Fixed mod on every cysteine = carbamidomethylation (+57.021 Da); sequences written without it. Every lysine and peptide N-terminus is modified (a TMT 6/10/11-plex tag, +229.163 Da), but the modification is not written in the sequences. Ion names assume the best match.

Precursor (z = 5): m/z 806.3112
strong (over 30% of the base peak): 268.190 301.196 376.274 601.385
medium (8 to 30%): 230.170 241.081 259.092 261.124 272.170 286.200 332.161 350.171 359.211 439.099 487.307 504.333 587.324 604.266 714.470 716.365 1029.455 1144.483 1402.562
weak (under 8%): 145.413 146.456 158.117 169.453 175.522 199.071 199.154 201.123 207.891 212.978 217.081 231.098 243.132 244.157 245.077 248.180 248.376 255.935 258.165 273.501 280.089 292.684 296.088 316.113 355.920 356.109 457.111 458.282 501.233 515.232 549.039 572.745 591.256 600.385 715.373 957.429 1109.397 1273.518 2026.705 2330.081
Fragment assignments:
mz,ion
376.274,y1 +K
504.333,y2 +Q
601.385,y3 +P
301.196,y3^2
714.470,y4 +I
359.211,b1 +E
458.282,b2 +V
587.324,b3 +E
716.365,b4 +E
487.307,y2-17
244.157,y2-17^2
292.684,y3-17^2
1029.455,b7-98
1144.483,b8-98
1273.518,b9-98
1402.562,b10-98
217.081,ED-28 internal
231.098,EE-28 internal
241.081,EE-18 internal
245.077,ED internal
259.092,EE internal
316.113,GEE internal
230.170,tag ion
Candidate: EVEEDS(ph)EDEEM(ox)S(ph)EDEEDDS(ph)SGEEVVIPQK
Confidence in the match: 35%
Lower-ranked matches: EVEEDS(ph)EDEEM(ox)S(ph)EDEEDDSS(ph)GEEVVIPQK 30%; EVEEDS(ph)EDEEM(ox)SEDEEDDS(ph)S(ph)GEEVVIPQK 25%
From protein: Nucleolin (NCL, P19338); Residues: 23-51

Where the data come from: Source species: Homo sapiens. The sample: material: biliary tract cancer cells; strain: KKU-100; time: 15 min; extract: Fe(III)-IMAC phosphopeptide enrichment. The digest was prepared with trypsin. Instrument for these spectra: Q Exactive.